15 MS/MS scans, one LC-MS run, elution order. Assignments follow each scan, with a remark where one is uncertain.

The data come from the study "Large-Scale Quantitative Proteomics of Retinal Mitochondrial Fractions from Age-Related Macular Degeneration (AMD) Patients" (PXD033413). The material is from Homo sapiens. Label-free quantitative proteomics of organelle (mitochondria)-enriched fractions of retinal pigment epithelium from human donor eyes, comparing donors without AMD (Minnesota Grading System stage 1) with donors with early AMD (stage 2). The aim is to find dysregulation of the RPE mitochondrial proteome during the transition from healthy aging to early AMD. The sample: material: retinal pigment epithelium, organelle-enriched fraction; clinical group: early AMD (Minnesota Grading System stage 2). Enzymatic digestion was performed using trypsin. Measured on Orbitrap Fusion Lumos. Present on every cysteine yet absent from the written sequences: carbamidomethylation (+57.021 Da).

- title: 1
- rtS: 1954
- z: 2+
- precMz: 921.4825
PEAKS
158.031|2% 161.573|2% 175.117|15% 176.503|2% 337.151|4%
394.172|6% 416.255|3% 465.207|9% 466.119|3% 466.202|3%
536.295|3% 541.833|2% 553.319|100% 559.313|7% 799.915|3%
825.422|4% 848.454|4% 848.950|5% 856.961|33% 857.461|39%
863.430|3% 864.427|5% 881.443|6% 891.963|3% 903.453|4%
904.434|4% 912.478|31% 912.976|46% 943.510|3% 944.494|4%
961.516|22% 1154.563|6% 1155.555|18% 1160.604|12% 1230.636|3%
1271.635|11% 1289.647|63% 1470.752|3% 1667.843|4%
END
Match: EPQGALERPPVDHGLAR
Match probability: 90%
Other contenders: none
Theoretical neutral mass: 1840.9544 Da | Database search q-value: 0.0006
Labelled peaks: 175.117 [y1] | 416.255 [y4] | 553.319 [y5] | 961.516 [y9] | 559.313 [y10++] | 856.961 [y16++] | 881.443 [b8] | 1289.647 [b12] | 1667.843 [b16] | 536.295 [y5-NH3] | 943.510 [y9-H2O] | 944.494 [y9-NH3] | 799.915 [y15-NH3++] | 848.454 [y16-NH3++] | 337.151 [b3-H2O] | 394.172 [b4-H2O] | 465.207 [b5-H2O] | 863.430 [b8-H2O] | 864.427 [b8-NH3] | 1271.635 [b12-H2O] | 825.422 [b16-H2O++] | 912.478 [p-H2O++] | 912.976 [p-NH3++] | 848.950 [y16-NH3++ isotope] | 857.461 [y16++ isotope]

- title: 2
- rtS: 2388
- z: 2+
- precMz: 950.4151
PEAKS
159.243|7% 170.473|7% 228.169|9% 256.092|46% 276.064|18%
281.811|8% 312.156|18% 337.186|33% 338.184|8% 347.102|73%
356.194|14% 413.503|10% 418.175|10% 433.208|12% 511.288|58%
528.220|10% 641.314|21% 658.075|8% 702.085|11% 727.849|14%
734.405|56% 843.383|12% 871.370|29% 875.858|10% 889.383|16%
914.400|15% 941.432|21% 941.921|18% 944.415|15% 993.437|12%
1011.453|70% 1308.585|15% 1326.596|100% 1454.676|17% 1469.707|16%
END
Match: EPGDQGPAHPPGADMSHSL
Match probability: 60%
Other contenders: none
Labelled peaks: 356.194 [y3] | 914.400 [y9] | 1011.453 [y10] | 889.383 [b9] | 1326.596 [b14] | 338.184 [y3-H2O] | 993.437 [y10-H2O] | 871.370 [b9-H2O] | 1308.585 [b14-H2O] | 875.858 [b18-H2O++] | 941.921 [p-NH3++]

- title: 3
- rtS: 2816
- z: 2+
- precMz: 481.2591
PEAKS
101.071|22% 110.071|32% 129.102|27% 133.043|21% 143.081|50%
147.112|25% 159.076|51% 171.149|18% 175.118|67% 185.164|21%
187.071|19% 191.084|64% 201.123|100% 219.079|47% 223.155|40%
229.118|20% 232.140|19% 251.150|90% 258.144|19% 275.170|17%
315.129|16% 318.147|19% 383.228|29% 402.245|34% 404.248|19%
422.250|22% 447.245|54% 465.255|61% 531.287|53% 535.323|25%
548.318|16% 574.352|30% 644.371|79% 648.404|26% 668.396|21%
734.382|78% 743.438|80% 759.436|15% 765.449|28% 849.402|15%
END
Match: SMVLEGGIR
Match probability: 99%
Other contenders: none
Theoretical neutral mass: 960.5063 Da | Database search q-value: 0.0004
Labelled peaks: 175.118 [y1] | 402.245 [y4] | 531.287 [y5] | 644.371 [y6] | 743.438 [y7] | 219.079 [b2] | 318.147 [b3] | 191.084 [a2]

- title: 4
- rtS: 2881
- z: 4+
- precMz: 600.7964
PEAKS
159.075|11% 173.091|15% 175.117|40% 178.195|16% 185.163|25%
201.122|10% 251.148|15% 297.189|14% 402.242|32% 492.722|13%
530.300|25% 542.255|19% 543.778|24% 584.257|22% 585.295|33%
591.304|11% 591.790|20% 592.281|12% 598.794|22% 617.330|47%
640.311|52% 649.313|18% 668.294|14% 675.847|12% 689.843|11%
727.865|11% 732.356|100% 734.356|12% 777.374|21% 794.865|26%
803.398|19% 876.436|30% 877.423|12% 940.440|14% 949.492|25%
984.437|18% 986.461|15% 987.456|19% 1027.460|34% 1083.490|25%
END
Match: TTACYHHLVLTVGGSADSQNLR
Match probability: 90%
Other contenders: none
Theoretical neutral mass: 2399.1652 Da | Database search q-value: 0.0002
Labelled peaks: 175.117 [y1] | 402.242 [y3] | 530.300 [y4] | 617.330 [y5] | 732.356 [y6] | 803.398 [y7] | 984.437 [b8] | 492.722 [b8++] | 1083.490 [b9] | 542.255 [b9++] | 598.794 [b10++] | 649.313 [b11++] | 986.461 [y10-H2O] | 987.456 [y10-NH3] | 640.311 [b11-H2O++] | 689.843 [b12-H2O++] | 159.075 [SA internal] | 173.091 [TA internal] | 201.122 [TV internal] | 251.148 [HL internal]

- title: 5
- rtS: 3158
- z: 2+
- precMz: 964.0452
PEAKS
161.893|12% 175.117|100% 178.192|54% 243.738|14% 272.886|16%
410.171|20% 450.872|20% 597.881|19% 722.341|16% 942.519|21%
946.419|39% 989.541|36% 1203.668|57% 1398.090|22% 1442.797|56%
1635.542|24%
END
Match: LQSRPAAPPAPGPGQLTLR
Match probability: 60%
Other contenders: none
Labelled peaks: 175.117 [y1] | 1203.668 [y12] | 1442.797 [y15] | 989.541 [b10]

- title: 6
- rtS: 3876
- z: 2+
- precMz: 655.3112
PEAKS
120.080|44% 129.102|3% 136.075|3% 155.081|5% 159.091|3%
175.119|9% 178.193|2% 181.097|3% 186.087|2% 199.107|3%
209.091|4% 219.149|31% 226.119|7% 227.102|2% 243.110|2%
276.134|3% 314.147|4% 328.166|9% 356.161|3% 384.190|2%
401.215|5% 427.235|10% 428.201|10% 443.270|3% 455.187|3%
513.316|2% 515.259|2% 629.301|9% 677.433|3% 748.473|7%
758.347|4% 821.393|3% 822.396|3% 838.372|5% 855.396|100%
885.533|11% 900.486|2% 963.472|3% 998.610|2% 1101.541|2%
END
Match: [-17.0265]-QPFVPENNPER
Match probability: 99%
Other contenders: none
Theoretical neutral mass: 1308.6099 Da | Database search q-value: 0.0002
Labelled peaks: 175.119 [y1] | 401.215 [y3] | 515.259 [y4] | 629.301 [y5] | 758.347 [y6] | 855.396 [y7] | 428.201 [y7++] | 1101.541 [y9] | 209.091 [b2] | 356.161 [b3] | 384.190 [y3-NH3] | 838.372 [y7-NH3] | 181.097 [a2] | 328.166 [a3] | 199.107 [PE-CO internal] | 227.102 [PE internal] | 455.187 [PENN internal] | 120.080 [imm(F)]

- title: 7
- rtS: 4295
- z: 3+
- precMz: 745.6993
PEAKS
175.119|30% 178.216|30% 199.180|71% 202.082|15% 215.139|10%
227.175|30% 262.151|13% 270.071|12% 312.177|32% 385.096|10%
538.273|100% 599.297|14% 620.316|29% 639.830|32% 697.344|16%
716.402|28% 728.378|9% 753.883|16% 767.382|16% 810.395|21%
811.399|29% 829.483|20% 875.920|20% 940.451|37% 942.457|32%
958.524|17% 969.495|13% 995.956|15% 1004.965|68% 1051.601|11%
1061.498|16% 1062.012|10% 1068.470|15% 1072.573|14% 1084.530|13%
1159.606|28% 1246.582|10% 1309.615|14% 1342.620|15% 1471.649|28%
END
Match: LLEEEDLDELNIRDPEHR
Match probability: 99%
Other contenders: none
Theoretical neutral mass: 2234.0815 Da | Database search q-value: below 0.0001
Labelled peaks: 175.119 [y1] | 312.177 [y2] | 538.273 [y4] | 639.830 [y10++] | 697.344 [y11++] | 753.883 [y12++] | 811.399 [y13++] | 875.920 [y14++] | 1004.965 [y16++] | 1061.498 [y17++] | 227.175 [b2] | 995.956 [y16-H2O++] | 1068.470 [b9-H2O] | 199.180 [a2]

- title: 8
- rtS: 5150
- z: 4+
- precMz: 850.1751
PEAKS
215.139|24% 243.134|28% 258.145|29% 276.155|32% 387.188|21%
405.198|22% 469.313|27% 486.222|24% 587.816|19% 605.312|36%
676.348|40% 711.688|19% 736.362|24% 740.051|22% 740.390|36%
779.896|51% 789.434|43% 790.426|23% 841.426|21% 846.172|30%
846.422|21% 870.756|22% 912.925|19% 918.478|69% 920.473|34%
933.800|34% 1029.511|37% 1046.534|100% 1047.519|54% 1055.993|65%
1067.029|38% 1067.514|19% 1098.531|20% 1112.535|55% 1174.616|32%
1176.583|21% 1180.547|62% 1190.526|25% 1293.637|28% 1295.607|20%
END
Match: LEDQLHDLTDLHQHETANLKQELASIEEK
Match probability: 99%
Other contenders: none
Theoretical neutral mass: 3396.6797 Da | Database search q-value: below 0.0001
Labelled peaks: 276.155 [y2] | 405.198 [y3] | 605.312 [y5] | 676.348 [y6] | 789.434 [y7] | 918.478 [y8] | 1046.534 [y9] | 587.816 [y10++] | 920.473 [y16++] | 740.051 [y19+++] | 933.800 [y24+++] | 243.134 [b2] | 486.222 [b4] | 736.362 [b6] | 1180.547 [b10] | 1293.637 [b11] | 912.925 [b15++] | 1055.993 [b18++] | 1112.535 [b19++] | 1176.583 [b20++] | 258.145 [y2-H2O] | 387.188 [y3-H2O] | 1029.511 [y9-NH3] | 1047.519 [b9-H2O] | 215.139 [a2] | 740.390 [y19+++ isotope]

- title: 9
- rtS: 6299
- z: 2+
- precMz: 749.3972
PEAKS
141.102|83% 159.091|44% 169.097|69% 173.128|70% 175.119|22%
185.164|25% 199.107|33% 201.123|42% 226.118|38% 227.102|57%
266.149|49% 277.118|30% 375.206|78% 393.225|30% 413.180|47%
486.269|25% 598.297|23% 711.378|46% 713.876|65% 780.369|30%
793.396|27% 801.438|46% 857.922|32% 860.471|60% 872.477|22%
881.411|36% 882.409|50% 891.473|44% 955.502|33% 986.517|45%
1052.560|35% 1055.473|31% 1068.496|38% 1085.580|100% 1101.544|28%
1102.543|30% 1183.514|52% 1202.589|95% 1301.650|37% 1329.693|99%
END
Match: APPFPQPQFIPMK
Match probability: 99%
Other contenders: none
Theoretical neutral mass: 1496.7850 Da | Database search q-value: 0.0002
Labelled peaks: 375.206 [y3] | 860.471 [y7] | 1085.580 [y9] | 1329.693 [y11] | 713.876 [y12++] | 169.097 [b2] | 266.149 [b3] | 141.102 [a2] | 486.269 [PQFI internal] | 598.297 [PQPQF internal] | 711.378 [PQPQFI internal]
Apparently also in the isolation window: ADGSSLPEWVTDNAGTLHFAR [z=3] - 175.119 [y1] | 393.225 [y3] | 801.438 [y7] | 872.477 [y8] | 986.517 [y9] | 1101.544 [y10] | 1202.589 [y11] | 1301.650 [y12]

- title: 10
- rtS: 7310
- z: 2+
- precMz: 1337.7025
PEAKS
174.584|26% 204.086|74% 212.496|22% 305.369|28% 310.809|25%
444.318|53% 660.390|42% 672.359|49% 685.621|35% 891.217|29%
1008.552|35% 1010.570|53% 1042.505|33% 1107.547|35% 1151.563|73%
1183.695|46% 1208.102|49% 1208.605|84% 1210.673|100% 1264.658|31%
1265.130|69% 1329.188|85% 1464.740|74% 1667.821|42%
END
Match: RLCNKPIQSLPNMDSIFSEALLK
Match probability: 90%
Other contenders: none
Theoretical neutral mass: 2673.3982 Da | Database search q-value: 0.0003
Labelled peaks: 444.318 [y4] | 660.390 [y6] | 1464.740 [y13] | 672.359 [b5] | 1010.570 [b8] | 1210.673 [b10] | 1667.821 [b14] | 1151.563 [b20++] | 1208.102 [b21++] | 1264.658 [b22++] | 1042.505 [b18-H2O++] | 1107.547 [b19-NH3++] | 1329.188 [p-NH3++] | 1208.605 [b21++ isotope]

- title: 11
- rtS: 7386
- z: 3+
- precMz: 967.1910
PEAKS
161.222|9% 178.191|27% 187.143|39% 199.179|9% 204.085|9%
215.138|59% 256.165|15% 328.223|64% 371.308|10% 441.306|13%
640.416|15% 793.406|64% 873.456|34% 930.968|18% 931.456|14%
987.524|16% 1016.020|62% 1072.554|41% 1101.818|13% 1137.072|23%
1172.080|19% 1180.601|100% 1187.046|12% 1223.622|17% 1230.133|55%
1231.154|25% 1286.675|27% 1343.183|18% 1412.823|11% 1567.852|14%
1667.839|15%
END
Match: TLLLVSELGLDSEVLPVRGDHPAAQNR
Match probability: 90%
Other contenders: none
Theoretical neutral mass: 2898.5563 Da | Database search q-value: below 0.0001
Labelled peaks: 793.406 [y7] | 873.456 [y16++] | 930.968 [y17++] | 1016.020 [y19++] | 1072.554 [y20++] | 1180.601 [y22++] | 1230.133 [y23++] | 1286.675 [y24++] | 215.138 [b2] | 328.223 [b3] | 441.306 [b4] | 1172.080 [y22-NH3++] | 187.143 [a2]

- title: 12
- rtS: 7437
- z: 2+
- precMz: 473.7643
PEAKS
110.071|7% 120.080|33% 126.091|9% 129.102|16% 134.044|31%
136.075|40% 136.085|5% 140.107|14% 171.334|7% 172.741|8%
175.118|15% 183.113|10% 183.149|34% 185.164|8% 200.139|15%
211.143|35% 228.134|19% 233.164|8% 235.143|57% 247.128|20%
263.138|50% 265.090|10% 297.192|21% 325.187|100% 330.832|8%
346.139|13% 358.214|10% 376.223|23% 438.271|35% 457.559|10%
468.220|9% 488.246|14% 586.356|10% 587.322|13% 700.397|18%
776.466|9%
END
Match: YPNLVLLD
Match probability: 98%
Other contenders: none
Theoretical neutral mass: 945.5171 Da | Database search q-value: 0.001
Labelled peaks: 134.044 [y1] | 247.128 [y2] | 488.246 [b4] | 587.322 [b5] | 700.397 [b6] | 136.075 [imm(Y)]

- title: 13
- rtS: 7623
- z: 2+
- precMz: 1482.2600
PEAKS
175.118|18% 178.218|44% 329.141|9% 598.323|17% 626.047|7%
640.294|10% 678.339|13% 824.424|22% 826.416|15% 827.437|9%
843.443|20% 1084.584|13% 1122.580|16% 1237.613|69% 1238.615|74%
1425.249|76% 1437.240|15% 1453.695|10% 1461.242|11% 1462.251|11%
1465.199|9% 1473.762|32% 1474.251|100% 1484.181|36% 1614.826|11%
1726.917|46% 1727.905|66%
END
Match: DVNLRPEQLGDICVGNVLQPGAGAIMAR
Match probability: 90%
Other contenders: none
Theoretical neutral mass: 2962.5117 Da | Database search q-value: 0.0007
Labelled peaks: 175.118 [y1] | 843.443 [y9] | 1084.584 [y11] | 1726.917 [y17] | 329.141 [b3] | 598.323 [b5] | 824.424 [b7] | 1122.580 [b10] | 1237.613 [b11] | 826.416 [y9-NH3] | 678.339 [b6-NH3] | 1473.762 [p-NH3++] | 1238.615 [b11 isotope] | 1474.251 [p-NH3++ isotope]

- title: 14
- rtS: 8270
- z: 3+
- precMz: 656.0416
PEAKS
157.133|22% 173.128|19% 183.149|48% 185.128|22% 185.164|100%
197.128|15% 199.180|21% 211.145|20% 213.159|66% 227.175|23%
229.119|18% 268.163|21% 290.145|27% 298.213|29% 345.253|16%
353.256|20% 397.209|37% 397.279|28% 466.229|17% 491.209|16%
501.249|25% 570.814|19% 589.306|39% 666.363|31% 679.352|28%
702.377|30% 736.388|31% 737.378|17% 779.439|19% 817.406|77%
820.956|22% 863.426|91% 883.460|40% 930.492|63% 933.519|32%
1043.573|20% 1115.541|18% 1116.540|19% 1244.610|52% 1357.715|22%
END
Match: VILALVLPFHPYVENGGK
Match probability: 90%
Other contenders: none
Theoretical neutral mass: 1965.1088 Da | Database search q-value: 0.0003
Labelled peaks: 863.426 [y8] | 1244.610 [y11] | 1357.715 [y12] | 679.352 [y12++] | 820.956 [y15++] | 213.159 [b2] | 397.279 [b4] | 185.164 [a2] | 298.213 [ILA internal]

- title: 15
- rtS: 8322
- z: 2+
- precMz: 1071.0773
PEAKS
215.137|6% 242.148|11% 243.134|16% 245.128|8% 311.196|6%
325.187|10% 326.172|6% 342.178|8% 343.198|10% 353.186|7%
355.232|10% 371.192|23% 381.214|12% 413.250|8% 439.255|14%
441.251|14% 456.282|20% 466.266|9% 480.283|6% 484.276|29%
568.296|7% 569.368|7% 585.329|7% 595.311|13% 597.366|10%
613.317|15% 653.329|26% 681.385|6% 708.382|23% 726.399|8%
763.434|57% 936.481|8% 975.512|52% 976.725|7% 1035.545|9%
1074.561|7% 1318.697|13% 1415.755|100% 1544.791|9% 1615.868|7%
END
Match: LEAGLIEPPFVPDPSVVYAK
Match probability: 99%
Other contenders: none
Theoretical neutral mass: 2140.1456 Da | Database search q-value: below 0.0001
Labelled peaks: 381.214 [y3] | 480.283 [y4] | 763.434 [y7] | 975.512 [y9] | 1318.697 [y12] | 1415.755 [y13] | 708.382 [y13++] | 1544.791 [y14] | 243.134 [b2] | 371.192 [b4] | 484.276 [b5] | 597.366 [b6] | 726.399 [b7] | 353.186 [b4-H2O] | 466.266 [b5-H2O] | 215.137 [a2] | 343.198 [a4] | 456.282 [a5] | 569.368 [a6] | 242.148 [AGL internal] | 245.128 [PF internal] | 342.178 [PPF internal] | 355.232 [AGLI internal] | 441.251 [PPFV internal] | 595.311 [PDPSVV internal] | 653.329 [PPFVPD internal]